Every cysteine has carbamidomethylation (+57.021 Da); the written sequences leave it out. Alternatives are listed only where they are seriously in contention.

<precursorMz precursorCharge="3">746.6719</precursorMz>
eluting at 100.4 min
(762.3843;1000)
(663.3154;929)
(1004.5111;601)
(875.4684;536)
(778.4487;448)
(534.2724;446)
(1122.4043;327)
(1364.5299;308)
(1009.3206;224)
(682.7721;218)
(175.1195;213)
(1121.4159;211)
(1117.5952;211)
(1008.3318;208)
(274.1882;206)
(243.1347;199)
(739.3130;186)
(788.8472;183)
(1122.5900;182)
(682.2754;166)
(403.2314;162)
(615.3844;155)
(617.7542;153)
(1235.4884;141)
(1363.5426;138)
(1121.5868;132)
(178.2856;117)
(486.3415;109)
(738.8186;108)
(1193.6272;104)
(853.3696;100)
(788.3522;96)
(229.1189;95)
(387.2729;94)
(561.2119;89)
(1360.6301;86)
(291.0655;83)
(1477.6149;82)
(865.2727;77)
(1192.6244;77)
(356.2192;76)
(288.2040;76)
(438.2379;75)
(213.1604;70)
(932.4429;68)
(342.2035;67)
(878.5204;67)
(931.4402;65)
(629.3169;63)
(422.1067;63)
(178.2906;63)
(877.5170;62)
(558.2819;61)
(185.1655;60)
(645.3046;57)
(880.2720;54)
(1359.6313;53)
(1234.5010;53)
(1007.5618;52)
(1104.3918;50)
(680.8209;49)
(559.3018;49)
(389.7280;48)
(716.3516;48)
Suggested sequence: CDMVDDEE[Methyl]LLELVEMEVR (likely, 75%); else CDMVDDE[Methyl]ELLELVEMEVR (unlikely, 5%)
Same sequence; the site is what is uncertain.
Interpreted peaks (top candidate):
y6: 762.3843
y5: 663.3154
y8: 1004.5111
y7: 875.4684
y4: 534.2724
y1: 175.1195
b9: 1121.4159
y9: 1117.5952
b8: 1008.3318
y2: 274.1882
LE internal: 243.1347
y3: 403.2314
b11: 1363.5426
VE internal: 229.1189
b7: 865.2727
LLE internal: 356.2192
y7^2: 438.2379
LV internal: 213.1604
ELV internal: 342.2035
LV-CO internal: 185.1655
y5-H2O: 645.3046
b10: 1234.5010
y9^2: 559.3018

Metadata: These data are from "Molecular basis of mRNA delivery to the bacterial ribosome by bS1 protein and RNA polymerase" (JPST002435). Species of origin: Escherichia coli. Sample conditions: fraction: peptide SEC fraction 8. Peptides were generated by digestion with trypsin. Instrument: Orbitrap Fusion Lumos (fragmentation by HCD).